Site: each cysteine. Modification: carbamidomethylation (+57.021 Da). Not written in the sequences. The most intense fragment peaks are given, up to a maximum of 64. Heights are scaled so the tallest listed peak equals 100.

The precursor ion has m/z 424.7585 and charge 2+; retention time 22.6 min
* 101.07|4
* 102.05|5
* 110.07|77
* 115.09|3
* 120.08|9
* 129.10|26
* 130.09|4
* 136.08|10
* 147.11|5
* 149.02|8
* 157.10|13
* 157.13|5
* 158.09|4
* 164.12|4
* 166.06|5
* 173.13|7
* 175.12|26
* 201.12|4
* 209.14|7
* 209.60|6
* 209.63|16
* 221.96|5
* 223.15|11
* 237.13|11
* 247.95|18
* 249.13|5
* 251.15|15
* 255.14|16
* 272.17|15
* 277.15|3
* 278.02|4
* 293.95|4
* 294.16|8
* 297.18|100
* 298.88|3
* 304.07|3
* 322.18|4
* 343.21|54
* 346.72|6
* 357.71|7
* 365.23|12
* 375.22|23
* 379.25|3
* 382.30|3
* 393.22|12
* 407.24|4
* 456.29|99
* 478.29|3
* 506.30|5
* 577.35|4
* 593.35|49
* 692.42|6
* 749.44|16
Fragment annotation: y5++ 297.18; y4 456.29; imm(H) 110.07; y3 343.21; y5 593.35; a2 129.10; y1 175.12; y7++ 375.22; y7 749.44; y2-NH3 255.14; y2 272.17; int(HL) 251.15; b2 157.10; b4 393.22; a4 365.23; int(HL-CO) 223.15; int(VH) 237.13; int(GVH) 294.16; int(VH-CO) 209.14; y6++ 346.72; y6 692.42; b5 506.30; int(HLA) 322.18; y1-NH3 158.09; int(GVHL) 407.24; b6 577.35
Potential peptides:
1. VGVHLAPR (99%)
Modifications: none | Theoretical neutral mass: 847.5028 Da | Error: -0.4 ppm | Cleavages seen: 7 of 7

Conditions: Digested with trypsin. MS used: Q Exactive HF-X.